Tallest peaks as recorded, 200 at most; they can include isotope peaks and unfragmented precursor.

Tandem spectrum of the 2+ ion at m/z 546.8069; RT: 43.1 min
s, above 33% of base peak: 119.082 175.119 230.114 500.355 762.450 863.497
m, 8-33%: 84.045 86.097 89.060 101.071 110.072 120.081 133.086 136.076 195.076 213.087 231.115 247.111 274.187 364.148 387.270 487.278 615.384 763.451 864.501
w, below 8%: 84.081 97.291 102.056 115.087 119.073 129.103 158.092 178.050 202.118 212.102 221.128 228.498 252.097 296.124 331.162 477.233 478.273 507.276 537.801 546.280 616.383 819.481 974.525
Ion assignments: 175.12 -> y1, 274.19 -> y2, 387.27 -> y3, 500.36 -> y4, 615.38 -> y5, 762.45 -> y6, 863.50 -> y7, 230.11 -> b2, 331.16 -> b3, 158.09 -> y1-17, 974.53 -> y8-17, 487.28 -> y8-18^2, 212.10 -> b2-18, 213.09 -> b2-17, 202.12 -> a2, 537.80 -> p-18^2, 364.15 -> int. TFD, 477.23 -> int. TFDL, 84.05 -> immonium Q-17, 86.10 -> immonium L/I, 101.07 -> immonium Q, 120.08 -> immonium F, 231.12 -> b2+i, 616.38 -> y5+i, 763.45 -> y6+i, 864.50 -> y7+i
First choice: TQTFDLIVR (firm, 99%)
Molecular formula: C49H81N13O15 | Calculated monoisotopic mass: 1091.5975 Da | Intensity explained: 68% | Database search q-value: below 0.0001 | Protein match: Dihydroorotase (CCNA_00392, A0A0H3C5S1) | Protein positions: 2-10 | Order not fixed by the main ion series: T1-Q2

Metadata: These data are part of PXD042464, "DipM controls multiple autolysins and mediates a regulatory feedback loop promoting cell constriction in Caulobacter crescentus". This one is from Caulobacter vibrioides. Sample conditions: strain: NA1000 derivative; material: cells; extract: anti-FLAG co-immunoprecipitation after formaldehyde crosslinking. The sample was digested using trypsin. Measured on Q Exactive Plus (HCD).